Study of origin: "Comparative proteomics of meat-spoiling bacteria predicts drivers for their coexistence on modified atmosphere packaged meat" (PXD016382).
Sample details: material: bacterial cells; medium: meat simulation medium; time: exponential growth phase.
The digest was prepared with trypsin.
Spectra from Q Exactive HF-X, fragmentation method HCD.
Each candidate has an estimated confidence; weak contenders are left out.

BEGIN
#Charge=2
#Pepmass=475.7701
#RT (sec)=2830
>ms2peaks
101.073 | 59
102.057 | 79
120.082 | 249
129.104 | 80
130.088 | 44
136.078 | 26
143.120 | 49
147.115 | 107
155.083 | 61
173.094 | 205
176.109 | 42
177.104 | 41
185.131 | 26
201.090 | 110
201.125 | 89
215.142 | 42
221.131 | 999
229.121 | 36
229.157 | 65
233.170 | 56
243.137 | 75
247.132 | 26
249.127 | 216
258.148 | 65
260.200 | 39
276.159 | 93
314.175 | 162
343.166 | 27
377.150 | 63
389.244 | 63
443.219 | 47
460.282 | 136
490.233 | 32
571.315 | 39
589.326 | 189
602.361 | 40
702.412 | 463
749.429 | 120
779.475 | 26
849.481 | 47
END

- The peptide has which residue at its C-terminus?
  Lysine, K.

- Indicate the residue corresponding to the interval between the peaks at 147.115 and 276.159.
  The peaks are 129.044 apart, matching glutamate (E) with residue mass 129.043.

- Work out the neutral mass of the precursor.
  In daltons, 949.526, from (m/z − 1.00728) × 2.

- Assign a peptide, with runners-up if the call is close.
  1. TFIEALEK (99%)

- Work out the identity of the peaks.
  y1 (147.115); y2 (276.159); y3 (389.244); y4 (460.282); y5 (589.326); y6 (702.412); y7 (849.481); b2 (249.127); y1-H2O (129.104); y1-NH3 (130.088); y2-H2O (258.148); y5-H2O (571.315); a2 (221.131); int EA-CO (173.094); int AL (185.131); int EA (201.090); int IE-CO (215.142); int IE (243.137); int IEA (314.175); int EALE (443.219); E immonium (102.057); F immonium (120.082)